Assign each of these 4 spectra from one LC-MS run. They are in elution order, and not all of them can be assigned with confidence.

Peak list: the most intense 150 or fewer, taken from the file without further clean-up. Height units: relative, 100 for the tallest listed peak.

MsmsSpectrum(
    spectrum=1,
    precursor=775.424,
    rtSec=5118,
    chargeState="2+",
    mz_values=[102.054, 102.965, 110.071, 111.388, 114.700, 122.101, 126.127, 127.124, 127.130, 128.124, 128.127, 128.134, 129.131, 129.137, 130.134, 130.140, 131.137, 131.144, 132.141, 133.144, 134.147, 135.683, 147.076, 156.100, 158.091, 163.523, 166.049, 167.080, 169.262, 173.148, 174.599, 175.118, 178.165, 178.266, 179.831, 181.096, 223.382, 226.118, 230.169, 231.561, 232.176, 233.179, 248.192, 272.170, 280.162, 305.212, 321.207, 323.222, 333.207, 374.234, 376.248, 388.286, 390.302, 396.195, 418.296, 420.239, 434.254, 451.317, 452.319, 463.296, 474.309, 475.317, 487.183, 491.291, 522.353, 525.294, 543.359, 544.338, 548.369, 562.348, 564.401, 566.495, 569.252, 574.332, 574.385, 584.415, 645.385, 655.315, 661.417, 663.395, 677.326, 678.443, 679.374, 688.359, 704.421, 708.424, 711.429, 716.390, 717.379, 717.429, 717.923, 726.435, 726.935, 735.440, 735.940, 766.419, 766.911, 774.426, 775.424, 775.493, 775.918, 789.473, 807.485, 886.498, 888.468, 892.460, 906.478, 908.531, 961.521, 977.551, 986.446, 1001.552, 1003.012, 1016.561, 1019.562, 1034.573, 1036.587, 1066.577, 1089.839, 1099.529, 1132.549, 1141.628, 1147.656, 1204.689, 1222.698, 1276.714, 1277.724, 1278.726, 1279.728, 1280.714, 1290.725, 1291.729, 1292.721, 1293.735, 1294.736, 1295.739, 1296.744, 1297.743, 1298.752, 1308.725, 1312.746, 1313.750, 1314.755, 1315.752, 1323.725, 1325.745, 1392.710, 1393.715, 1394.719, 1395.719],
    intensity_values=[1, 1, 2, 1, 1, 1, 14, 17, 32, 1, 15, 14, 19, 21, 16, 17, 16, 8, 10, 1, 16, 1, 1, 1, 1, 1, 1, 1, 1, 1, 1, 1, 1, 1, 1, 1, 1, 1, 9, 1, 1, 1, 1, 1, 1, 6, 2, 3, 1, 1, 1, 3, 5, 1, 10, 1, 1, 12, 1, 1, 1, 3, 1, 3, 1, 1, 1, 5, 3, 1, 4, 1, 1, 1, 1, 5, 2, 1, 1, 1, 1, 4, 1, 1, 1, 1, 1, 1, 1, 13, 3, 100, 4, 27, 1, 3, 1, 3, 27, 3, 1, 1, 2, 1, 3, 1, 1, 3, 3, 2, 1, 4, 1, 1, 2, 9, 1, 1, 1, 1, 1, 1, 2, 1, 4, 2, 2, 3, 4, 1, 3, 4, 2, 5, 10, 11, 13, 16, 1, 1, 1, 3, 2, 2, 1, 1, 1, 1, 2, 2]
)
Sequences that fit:
- (+304.21)-IGS(+79.97)TENLK(+304.21) (leaning, 80%)
- (+304.21)-IGST(+79.97)ENLK(+304.21) (doubtful, 15%)
The fragments leave the site open.
What each peak is (first sequence): 102.05 imm. E, 126.13 reporter, 127.12 reporter, 127.13 reporter, 128.12 reporter, 128.13 reporter, 128.13 reporter, 129.13 reporter, 129.14 reporter, 130.13 reporter, 130.14 reporter, 131.14 reporter, 131.14 reporter, 132.14 reporter, 133.14 reporter, 134.15 reporter, 305.21 cleaved tag, 390.30 a1, 418.30 b1, 451.32 y1, 452.32 y1 13C, 475.32 b2, 544.34 b3-H3PO4, 564.40 y2, 645.39 b4-H3PO4, 661.42 y3-NH3, 678.44 y3, 726.44 precursor-H3PO4 2+, 726.94 precursor-H3PO4 2+ 13C, 766.42 precursor-H2O 2+, 766.91 precursor-NH3 2+, 775.42 precursor 2+, 789.47 y4-H2O, 807.49 y4, 888.47 b6-H3PO4, 908.53 y5, 977.55 y6-H3PO4, 986.45 b6, 1001.55 b7-H3PO4, 1034.57 y7-H3PO4, 1099.53 b7, 1132.55 y7

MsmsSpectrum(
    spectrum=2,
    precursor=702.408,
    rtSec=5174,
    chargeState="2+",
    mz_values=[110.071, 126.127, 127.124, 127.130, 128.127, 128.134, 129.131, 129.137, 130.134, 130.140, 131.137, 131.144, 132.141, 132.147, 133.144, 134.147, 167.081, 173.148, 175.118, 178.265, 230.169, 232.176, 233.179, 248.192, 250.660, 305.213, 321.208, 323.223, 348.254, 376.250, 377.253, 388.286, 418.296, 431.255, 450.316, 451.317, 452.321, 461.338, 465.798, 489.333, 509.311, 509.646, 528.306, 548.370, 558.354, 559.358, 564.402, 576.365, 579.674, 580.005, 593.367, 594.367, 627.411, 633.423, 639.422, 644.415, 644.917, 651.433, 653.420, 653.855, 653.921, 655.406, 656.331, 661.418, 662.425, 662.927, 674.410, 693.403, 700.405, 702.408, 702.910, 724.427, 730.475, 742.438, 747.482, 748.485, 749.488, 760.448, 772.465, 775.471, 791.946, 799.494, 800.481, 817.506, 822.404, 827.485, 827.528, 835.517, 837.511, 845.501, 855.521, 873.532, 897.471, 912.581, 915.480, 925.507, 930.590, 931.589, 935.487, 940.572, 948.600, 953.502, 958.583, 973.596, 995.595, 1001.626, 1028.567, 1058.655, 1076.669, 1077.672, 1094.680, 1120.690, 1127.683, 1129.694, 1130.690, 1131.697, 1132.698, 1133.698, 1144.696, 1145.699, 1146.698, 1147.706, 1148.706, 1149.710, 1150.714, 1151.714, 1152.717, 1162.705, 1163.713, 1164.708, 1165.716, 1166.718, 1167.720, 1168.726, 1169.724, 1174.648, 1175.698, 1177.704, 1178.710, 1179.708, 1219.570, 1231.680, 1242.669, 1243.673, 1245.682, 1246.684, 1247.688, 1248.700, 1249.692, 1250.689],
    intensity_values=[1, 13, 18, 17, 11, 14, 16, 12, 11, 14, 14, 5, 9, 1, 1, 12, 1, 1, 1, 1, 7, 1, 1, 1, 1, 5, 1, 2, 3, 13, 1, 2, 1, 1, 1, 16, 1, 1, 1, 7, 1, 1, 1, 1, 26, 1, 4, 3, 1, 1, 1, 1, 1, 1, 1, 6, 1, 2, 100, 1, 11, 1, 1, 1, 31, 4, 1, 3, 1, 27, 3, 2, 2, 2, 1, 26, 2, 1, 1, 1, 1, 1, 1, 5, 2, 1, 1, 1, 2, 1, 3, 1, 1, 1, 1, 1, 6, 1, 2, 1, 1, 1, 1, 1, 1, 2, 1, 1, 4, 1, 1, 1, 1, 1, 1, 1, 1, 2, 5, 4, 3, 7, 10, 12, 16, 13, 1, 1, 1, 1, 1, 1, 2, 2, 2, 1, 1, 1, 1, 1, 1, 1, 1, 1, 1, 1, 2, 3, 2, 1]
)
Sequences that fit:
- (+304.21)-AIS(+79.97)PSIK(+304.21) (tentative, 50%)
- (+304.21)-ALS(+79.97)PSLK(+304.21) (tentative, 50%)
The I/L forms fit the peaks equally well.
What each peak is (first sequence): 126.13 reporter, 127.12 reporter, 127.13 reporter, 128.13 reporter, 128.13 reporter, 129.13 reporter, 129.14 reporter, 130.13 reporter, 130.14 reporter, 131.14 reporter, 131.14 reporter, 132.14 reporter, 132.15 reporter, 133.14 reporter, 134.15 reporter, 305.21 cleaved tag, 348.25 a1, 376.25 b1, 377.25 b1 13C, 451.32 y1, 452.32 y1 13C, 461.34 a2, 465.80 y6-H3PO4 2+, 489.33 b2, 558.35 b3-H3PO4, 559.36 b3-H3PO4 13C, 564.40 y2, 633.42 y3-H2O, 651.43 y3, 653.42 precursor-H3PO4 2+, 653.92 precursor-H3PO4 2+ 13C, 655.41 b4-H3PO4, 656.33 b3, 693.40 precursor-H2O 2+, 702.41 precursor 2+, 702.91 precursor 2+ 13C, 730.48 y4-H2O, 742.44 b5-H3PO4, 748.49 y4, 749.49 y4 13C, 817.51 y5-H3PO4, 822.40 b5-H2O, 855.52 b6-H3PO4, 897.47 y5-H2O, 915.48 y5, 925.51 a6, 930.59 y6-H3PO4, 931.59 y6-H3PO4 13C, 935.49 b6-H2O, 953.50 b6, 1028.57 y6

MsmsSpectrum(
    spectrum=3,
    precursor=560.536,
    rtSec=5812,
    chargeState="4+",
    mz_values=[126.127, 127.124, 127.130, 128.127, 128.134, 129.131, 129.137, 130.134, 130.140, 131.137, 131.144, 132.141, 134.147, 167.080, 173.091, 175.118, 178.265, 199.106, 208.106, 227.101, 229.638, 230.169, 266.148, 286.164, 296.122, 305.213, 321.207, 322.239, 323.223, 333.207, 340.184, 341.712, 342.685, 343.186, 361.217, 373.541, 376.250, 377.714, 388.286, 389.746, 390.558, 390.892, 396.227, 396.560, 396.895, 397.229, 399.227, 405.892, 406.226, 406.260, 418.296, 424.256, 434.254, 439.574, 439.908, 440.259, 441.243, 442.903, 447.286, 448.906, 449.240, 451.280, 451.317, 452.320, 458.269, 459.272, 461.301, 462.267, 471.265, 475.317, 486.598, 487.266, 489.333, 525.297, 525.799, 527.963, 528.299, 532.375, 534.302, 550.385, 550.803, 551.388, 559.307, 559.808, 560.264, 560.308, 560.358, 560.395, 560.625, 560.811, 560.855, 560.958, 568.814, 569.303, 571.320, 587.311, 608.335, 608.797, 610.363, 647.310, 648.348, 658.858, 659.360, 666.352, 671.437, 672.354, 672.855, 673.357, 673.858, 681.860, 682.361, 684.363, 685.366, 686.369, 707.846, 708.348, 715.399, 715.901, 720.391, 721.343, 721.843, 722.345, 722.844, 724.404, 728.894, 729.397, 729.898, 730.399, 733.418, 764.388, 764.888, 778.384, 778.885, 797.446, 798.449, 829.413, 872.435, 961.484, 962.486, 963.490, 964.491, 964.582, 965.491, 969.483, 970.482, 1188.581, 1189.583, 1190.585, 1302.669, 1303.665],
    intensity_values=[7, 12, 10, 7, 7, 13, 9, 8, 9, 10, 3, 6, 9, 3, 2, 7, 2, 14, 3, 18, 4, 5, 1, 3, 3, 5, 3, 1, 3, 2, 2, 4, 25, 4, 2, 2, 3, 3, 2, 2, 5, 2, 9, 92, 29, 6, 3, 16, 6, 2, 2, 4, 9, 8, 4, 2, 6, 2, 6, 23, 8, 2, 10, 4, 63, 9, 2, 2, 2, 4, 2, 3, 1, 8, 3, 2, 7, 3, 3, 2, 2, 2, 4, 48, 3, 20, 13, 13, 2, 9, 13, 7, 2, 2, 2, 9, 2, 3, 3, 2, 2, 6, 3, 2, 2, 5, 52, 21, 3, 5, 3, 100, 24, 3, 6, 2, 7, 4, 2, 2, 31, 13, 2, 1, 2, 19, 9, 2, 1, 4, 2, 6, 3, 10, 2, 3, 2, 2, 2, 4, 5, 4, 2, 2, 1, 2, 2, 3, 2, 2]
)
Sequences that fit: unknown

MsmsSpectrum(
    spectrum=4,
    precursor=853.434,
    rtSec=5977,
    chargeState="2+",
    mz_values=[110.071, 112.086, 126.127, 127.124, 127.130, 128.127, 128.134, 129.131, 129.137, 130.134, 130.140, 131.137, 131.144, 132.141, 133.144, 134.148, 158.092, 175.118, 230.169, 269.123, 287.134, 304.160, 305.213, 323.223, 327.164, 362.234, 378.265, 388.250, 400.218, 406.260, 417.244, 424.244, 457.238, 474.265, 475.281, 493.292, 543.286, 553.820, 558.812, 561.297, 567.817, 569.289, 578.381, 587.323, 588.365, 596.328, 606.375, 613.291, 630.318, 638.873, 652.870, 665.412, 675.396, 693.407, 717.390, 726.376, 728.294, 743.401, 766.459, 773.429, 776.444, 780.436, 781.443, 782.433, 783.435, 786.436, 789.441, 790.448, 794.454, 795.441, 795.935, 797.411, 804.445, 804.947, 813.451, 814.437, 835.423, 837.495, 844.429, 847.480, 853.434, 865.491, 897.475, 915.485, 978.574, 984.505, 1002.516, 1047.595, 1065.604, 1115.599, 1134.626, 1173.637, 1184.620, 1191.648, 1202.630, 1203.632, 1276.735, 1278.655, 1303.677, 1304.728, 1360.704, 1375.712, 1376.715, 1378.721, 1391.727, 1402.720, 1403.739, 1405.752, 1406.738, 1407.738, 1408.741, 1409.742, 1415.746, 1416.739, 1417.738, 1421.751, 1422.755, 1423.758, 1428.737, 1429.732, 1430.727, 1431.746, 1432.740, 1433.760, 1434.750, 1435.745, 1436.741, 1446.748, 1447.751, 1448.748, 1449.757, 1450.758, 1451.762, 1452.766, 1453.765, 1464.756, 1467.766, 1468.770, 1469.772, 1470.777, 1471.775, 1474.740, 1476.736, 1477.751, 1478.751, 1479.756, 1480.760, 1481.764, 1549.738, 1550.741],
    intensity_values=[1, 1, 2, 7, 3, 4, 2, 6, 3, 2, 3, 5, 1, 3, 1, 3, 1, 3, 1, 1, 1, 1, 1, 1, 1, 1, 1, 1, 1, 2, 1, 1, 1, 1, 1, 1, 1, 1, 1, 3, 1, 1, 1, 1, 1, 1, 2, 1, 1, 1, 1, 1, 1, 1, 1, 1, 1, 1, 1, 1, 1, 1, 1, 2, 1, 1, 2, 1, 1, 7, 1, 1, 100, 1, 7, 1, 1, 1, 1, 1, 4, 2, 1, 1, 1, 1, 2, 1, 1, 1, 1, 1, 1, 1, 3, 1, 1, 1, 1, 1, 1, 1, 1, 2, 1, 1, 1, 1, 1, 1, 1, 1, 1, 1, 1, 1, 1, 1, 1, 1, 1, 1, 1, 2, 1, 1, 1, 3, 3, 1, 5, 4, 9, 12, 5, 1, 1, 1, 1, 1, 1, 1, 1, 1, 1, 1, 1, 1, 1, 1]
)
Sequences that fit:
- (+304.21)-TSLSTALS(+79.97)SGLER (confident, 98%)
What each peak is: 112.09 imm. R-NH3, 126.13 reporter, 127.12 reporter, 127.13 reporter, 128.13 reporter, 128.13 reporter, 129.13 reporter, 129.14 reporter, 130.13 reporter, 130.14 reporter, 131.14 reporter, 131.14 reporter, 132.14 reporter, 133.14 reporter, 134.15 reporter, 158.09 y1-NH3, 175.12 y1, 287.13 y2-NH3, 304.16 y2, 305.21 cleaved tag, 378.27 a1, 400.22 y3-NH3, 406.26 b1, 417.24 y3, 457.24 y4-NH3, 474.27 y4, 475.28 b2-H2O, 493.29 b2, 543.29 y5-H2O, 561.30 y5, 578.38 a3, 588.37 b3-H2O, 606.38 b3, 630.32 y6-H3PO4, 665.41 a4, 675.40 b4-H2O, 693.41 b4, 728.29 y6, 743.40 y7-H3PO4, 766.46 a5, 776.44 b5-H2O, 794.45 b5, 804.45 precursor-H3PO4 2+, 804.95 precursor-H3PO4 2+ 13C, 814.44 y8-H3PO4, 837.50 a6, 844.43 precursor-H2O 2+, 847.48 b6-H2O, 853.43 precursor 2+, 865.49 b6, 915.49 y9-H3PO4, 978.57 b7, 1002.52 y10-H3PO4, 1047.60 b8-H3PO4, 1115.60 y11-H3PO4, 1134.63 b9-H3PO4, 1191.65 b10-H3PO4, 1202.63 y12-H3PO4, 1203.63 y12-H3PO4 13C, 1304.73 b11-H3PO4, 1402.72 b11

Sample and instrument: TMT-labelled peptides enriched for phosphopeptides (pS/pT/pY), fractionated, analysed by LC-MS with a 180 min gradient. Sample conditions: fraction: 7. Cleavage enzyme: trypsin. Dissociation method: HCD.